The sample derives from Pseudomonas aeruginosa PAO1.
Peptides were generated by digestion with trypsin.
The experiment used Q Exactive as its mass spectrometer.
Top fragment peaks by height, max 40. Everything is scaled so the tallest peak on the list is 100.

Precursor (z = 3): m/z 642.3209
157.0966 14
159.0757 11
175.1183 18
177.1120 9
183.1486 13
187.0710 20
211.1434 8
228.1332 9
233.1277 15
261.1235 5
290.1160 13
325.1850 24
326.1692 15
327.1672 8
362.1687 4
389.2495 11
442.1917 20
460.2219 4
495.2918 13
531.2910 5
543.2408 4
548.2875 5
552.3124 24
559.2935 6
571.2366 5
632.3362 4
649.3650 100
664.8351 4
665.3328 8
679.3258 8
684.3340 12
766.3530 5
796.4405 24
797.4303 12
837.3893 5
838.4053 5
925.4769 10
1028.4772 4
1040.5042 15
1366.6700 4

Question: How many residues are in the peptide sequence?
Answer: 17 amino acid residues.

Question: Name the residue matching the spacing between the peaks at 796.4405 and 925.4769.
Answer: For a gap of 129.0364, the match is glutamate (E), with residue mass 129.0426.

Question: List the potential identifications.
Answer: GVAAM(+15.99)LPTQDEFPYTIR (very strong)

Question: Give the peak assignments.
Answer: 175.12 is y1, 389.25 is y3, 552.31 is y4, 649.37 is y5, 325.19 is y5²⁺, 796.44 is y6, 925.48 is y7, 1040.50 is y8, 1366.67 is y11, 157.10 is b2, 228.13 is b3, 559.29 is b6, 632.34 is y5-NH3, 495.29 is b6-CH4SO, 531.29 is a6, 183.15 is internal-LP-CO, 211.14 is internal-LP, 261.12 is internal-M(+15.99)L, 290.12 is internal-AAM(+15.99), 327.17 is internal-PTQ, 362.17 is internal-PYT, 442.19 is internal-PTQD, 571.24 is internal-PTQDE